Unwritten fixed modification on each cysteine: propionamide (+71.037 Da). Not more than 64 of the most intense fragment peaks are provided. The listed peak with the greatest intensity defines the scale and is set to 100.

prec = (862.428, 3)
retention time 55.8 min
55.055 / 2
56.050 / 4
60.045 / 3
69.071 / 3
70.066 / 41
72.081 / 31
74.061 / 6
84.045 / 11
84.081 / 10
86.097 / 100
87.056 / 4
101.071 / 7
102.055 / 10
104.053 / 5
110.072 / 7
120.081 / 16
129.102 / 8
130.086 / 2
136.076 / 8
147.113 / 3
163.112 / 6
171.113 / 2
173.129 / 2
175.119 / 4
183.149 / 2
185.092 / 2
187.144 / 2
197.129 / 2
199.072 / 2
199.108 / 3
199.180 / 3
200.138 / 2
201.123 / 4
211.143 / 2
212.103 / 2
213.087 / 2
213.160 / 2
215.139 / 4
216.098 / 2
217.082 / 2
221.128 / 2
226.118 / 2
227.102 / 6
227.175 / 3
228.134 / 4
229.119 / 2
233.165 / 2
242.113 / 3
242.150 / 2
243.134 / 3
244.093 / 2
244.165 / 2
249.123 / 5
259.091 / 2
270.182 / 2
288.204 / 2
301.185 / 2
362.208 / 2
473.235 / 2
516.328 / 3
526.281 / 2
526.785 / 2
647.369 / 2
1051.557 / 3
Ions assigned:
  175.119 y1
  288.204 y2
  1051.557 y8
  526.281 y8++
  516.328 b4
  647.369 b5
  120.081 b2-NH3++
  183.149 internal IP-CO
  199.108 internal PE-CO
  199.180 internal LI-CO
  200.138 internal LN-CO
  211.143 internal IP
  215.139 internal EL-CO
  227.102 internal PE
  227.175 internal LI
  228.134 internal LN
  243.134 internal EL
  259.091 internal EE
  70.066 immonium P
  72.081 immonium V
  84.045 immonium E-H2O
  86.097 immonium L/I
  87.056 immonium N
  102.055 immonium E
  104.053 immonium M
  136.076 immonium Y
  526.785 y8++ M+1
Likeliest peptide: RVFIMDNCEELIPEYLNFIR (confidence 90%)
Modifications: only the fixed ones
Protein match: Heat shock protein HSP 90-alpha (HSP90AA1, P07900)
Protein positions: 367-386
Order taken from the database: R1-I4, D6-I12, P13-F18

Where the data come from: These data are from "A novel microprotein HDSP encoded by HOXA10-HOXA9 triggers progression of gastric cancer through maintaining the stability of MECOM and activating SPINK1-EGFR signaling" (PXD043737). In terms of species, the sample is from Homo sapiens. The study asks whether the long noncoding RNA HOXA10-HOXA9 encodes a microprotein (HDSP) and how it drives gastric cancer. Mass spectrometry was used to confirm the endogenous HDSP peptide from gel bands of gastric cancer cells or specimens, to find proteins that bind HDSP or MECOM by Flag pull-down, and to find HLA-bound HDSP peptides. Proteins were separated by SDS-PAGE, and the band at the HDSP molecular weight or the anti-Flag immunoprecipitates were digested in-gel with trypsin. Analysis was nano-LC-MS/MS on a Q Exactive with a Mascot search against UniProt human. Digestion was done with trypsin. Spectra from Q Exactive HF, fragmentation method HCD.